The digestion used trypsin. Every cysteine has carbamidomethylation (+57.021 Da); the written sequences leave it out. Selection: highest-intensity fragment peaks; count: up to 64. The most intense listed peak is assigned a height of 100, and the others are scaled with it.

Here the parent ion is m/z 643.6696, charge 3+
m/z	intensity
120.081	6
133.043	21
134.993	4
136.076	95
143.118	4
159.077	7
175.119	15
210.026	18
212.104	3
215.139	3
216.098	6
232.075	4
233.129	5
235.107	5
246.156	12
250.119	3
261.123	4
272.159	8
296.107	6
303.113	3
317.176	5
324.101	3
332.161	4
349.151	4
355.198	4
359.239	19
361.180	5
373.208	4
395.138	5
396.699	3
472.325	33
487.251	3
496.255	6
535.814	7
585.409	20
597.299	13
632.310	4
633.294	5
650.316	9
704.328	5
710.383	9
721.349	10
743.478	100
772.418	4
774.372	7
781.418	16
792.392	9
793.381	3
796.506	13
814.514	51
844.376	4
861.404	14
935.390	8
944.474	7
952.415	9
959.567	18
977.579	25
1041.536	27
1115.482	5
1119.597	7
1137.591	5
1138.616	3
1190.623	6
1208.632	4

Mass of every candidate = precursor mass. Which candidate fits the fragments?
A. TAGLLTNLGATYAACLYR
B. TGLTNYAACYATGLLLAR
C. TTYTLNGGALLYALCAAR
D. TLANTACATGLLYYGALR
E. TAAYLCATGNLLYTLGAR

B. Ion matches (b and y): 1 for A, 18 for B, 2 for C, 3 for D and 2 for E.

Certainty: 99%
Peak annotations:
133.043 imm. C(cam)
136.076 imm. Y
159.077 b2
175.119 y1
215.139 int. LT
216.098 int. TN
232.075 int. AC
235.107 int. YA
246.156 y2
272.159 b3
296.107 int. CY-CO
303.113 int. AAC
324.101 int. CY
349.151 int. NYA
355.198 b4-H2O
359.239 y3
373.208 b4
395.138 int. ACY
472.325 y4
487.251 b5
585.409 y5
632.310 b6-H2O
633.294 b6-NH3
650.316 b6
704.328 b7-NH3
721.349 b7
743.478 y7
774.372 b8-H2O
792.392 b8
796.506 y8-H2O
814.514 y8
935.390 b9-NH3
952.415 b9
959.567 y9-H2O
977.579 y9
1115.482 b10
1119.597 y10-H2O
1190.623 y11-H2O
1208.632 y11
Another precursor seems to contribute: IGYPTVASVPYALTSSFR, 3+, precursor 643.68. Ions: y4 496.255, y5 597.299, y6 710.383, y7 781.418, y9 1041.536